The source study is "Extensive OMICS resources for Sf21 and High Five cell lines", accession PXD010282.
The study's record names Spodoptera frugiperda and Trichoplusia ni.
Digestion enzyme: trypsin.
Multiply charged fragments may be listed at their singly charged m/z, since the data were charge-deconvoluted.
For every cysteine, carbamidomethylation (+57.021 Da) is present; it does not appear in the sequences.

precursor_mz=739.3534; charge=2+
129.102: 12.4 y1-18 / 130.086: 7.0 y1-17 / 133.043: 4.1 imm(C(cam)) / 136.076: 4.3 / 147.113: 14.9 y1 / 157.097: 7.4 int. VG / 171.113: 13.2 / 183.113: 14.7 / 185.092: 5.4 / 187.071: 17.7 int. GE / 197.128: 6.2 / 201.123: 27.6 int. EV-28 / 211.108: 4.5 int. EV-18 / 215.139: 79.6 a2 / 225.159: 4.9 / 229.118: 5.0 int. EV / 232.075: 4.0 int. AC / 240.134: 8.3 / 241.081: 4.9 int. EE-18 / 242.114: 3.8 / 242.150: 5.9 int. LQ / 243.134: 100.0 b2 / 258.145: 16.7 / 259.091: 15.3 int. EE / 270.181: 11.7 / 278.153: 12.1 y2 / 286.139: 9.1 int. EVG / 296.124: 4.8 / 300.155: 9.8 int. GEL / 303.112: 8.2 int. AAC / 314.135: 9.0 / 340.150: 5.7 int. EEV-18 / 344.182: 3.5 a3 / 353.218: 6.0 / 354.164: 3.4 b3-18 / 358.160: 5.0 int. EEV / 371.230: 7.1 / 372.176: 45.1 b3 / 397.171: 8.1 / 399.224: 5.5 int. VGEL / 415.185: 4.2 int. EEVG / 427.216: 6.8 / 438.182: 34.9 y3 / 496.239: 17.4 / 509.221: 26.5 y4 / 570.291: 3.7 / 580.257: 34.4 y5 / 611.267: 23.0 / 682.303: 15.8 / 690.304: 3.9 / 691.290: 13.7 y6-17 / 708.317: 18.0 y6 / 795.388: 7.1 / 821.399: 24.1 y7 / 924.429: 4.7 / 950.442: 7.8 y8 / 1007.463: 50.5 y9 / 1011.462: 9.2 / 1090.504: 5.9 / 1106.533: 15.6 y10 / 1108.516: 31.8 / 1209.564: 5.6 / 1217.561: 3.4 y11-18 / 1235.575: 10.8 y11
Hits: {"LEEVGELQAACMK": "firm, 99%"}
Modifications: only the fixed ones
Formula: C61H104N16O22S2
Mass error: -2.0 ppm
Backbone bonds with an ion: 11 of 12
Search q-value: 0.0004
Observed mass: 1476.692 Da